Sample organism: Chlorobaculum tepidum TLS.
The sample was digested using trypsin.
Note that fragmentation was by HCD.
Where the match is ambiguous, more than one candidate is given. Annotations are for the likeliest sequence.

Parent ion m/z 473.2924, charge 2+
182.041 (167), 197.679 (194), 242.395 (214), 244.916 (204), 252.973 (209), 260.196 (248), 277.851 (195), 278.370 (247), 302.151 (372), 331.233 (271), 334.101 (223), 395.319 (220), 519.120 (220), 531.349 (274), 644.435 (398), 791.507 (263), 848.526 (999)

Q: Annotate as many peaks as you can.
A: 260.20 -> y2 +LK, 331.23 -> y3 +A, 531.35 -> y5 +SL, 644.44 -> y6 +L, 791.51 -> y7 +F, 848.53 -> y8 +G, 302.15 -> b3 +PGF

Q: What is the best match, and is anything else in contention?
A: PGFLSLALK, 99%